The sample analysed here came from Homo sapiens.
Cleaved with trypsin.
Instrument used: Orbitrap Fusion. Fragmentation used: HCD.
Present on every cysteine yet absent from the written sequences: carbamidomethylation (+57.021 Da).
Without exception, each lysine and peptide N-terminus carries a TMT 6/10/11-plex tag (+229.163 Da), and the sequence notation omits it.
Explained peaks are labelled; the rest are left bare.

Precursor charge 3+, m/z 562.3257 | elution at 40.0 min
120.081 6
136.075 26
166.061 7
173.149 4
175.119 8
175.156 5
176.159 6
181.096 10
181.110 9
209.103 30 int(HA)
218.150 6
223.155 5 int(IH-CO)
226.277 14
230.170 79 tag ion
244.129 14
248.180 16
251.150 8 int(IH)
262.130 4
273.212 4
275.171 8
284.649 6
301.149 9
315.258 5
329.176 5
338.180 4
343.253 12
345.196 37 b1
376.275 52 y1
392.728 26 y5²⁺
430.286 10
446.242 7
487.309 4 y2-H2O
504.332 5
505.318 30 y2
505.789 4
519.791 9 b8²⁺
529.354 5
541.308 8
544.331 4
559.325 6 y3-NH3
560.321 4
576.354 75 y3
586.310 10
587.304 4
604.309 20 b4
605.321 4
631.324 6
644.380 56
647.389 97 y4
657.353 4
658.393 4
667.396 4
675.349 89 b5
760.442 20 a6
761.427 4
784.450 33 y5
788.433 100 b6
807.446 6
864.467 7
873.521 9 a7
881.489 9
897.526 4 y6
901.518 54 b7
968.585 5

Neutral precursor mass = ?
Subtract 1.00728 from the m/z and multiply the result by 3: 1683.955 Da.

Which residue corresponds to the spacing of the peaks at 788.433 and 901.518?
They sit 113.085 apart, and that matches leucine or isoleucine (L/I) (residue mass 113.084).

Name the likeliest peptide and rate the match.
N[Deamidated]GTTALIHAAEK
ID confidence: 0.98

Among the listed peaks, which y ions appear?
y1, y2, y3, y4, y5 and y6.

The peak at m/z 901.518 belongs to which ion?
m/z 901.518 = b7; the first 7 residues (NGTTALI), charge 1+.

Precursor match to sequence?
Calculated m/z: 562.3260; error: -0.5 ppm.